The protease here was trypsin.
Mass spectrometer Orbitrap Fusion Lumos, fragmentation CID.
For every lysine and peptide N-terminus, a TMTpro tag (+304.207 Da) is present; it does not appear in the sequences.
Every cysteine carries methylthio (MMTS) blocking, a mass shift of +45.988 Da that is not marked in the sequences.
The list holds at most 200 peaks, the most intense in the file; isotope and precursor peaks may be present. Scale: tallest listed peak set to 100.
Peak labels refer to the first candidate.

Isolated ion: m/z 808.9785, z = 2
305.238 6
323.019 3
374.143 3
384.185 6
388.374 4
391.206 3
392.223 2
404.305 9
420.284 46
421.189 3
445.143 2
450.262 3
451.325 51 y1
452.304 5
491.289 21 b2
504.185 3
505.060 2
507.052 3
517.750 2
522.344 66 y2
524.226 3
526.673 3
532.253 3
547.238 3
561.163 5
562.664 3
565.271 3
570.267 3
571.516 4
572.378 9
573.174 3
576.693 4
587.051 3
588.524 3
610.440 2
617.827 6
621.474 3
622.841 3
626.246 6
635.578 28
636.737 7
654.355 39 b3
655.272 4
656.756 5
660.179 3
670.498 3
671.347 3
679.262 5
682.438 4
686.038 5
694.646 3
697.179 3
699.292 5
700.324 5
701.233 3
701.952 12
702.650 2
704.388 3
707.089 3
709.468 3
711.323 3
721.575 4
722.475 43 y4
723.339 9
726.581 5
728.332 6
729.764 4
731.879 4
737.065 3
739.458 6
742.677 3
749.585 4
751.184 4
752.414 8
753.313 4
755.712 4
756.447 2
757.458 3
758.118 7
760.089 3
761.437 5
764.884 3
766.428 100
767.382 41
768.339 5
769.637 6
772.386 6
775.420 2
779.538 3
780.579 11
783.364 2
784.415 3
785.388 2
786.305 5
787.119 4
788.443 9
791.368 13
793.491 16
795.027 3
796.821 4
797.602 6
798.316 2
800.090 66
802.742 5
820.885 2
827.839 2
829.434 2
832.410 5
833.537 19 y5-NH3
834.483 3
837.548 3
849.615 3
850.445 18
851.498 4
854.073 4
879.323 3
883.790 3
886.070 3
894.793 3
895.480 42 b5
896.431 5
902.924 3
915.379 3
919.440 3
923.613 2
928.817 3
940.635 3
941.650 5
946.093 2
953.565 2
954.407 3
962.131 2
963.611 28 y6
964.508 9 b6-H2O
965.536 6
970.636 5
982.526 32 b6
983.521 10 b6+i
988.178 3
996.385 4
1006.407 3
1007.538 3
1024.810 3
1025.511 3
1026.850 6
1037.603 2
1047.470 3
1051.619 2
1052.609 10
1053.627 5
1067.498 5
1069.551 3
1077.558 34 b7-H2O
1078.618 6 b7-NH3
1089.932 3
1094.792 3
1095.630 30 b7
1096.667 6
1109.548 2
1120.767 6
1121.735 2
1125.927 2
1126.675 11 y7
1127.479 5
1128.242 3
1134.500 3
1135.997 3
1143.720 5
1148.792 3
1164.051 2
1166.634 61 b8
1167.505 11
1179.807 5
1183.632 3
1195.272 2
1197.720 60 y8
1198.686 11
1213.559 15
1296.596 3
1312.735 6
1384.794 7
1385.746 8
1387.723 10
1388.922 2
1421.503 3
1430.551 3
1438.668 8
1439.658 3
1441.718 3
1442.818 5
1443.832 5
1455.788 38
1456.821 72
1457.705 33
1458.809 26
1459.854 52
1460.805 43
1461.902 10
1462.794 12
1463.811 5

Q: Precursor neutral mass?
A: Subtract 1.00728 from the m/z and multiply the result by 2: 1615.942 Da.

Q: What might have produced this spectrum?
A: DAYLQSLAK
Probability correct: 99%
Other contenders: none

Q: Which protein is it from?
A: Surfeit locus protein 6 (SURF6, O75683), residues 8 to 16.